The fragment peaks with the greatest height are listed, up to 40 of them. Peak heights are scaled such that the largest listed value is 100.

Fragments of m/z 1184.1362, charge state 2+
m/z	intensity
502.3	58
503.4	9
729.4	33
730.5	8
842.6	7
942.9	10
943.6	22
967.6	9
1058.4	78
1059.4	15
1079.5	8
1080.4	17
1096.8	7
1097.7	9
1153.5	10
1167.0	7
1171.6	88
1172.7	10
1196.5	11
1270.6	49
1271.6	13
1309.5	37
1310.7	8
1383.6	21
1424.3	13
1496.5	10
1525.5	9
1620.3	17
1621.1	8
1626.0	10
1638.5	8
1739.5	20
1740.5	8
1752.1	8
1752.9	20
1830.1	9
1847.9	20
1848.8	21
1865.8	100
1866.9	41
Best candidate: IQDSAINELLVLDTINLPEEK, 99%
Modifications: none
Chemical formula: C104H175N25O37
Calculated monoisotopic mass: 2366.2581 Da
Precursor error: -0.1 ppm
Explained intensity: 86%
Source protein: Ribose-phosphate pyrophosphokinase (prs_2, A0A136WBG1)
Taxon: Anaerotignum neopropionicum
Observed mass: 2366.258 Da
Order taken from the database: I1-N7, P18-K21
Fragment matches: 502.3 y4, 729.4 y6, 842.6 y7, 943.6 y8, 1058.4 y9, 1171.6 y10, 1270.6 y11, 1383.6 y12, 1496.5 y13, 1626.0 y14, 1196.5 b11, 1309.5 b12, 1525.5 b14, 1638.5 b15, 1752.9 b16, 1865.8 b17, 1153.5 y10-H2O, 967.6 b9-NH3, 1079.5 b10-H2O, 1080.4 b10-NH3, 1847.9 b17-H2O, 503.4 y4 M+1, 730.5 y6 M+1, 1059.4 y9 M+1, 1172.7 y10 M+1, 1271.6 y11 M+1, 1848.8 b17-H2O M+1, 1866.9 b17 M+1

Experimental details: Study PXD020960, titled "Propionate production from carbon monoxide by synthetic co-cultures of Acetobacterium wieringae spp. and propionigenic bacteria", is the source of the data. The study's record names Acetobacterium wieringae and Anaerotignum neopropionicum DSM 3847. Proteins were cut into peptides with trypsin. For these measurements the instrument was LTQ Orbitrap and fragmentation was done by CID. Fragment m/z values are accurate only to about 0.5.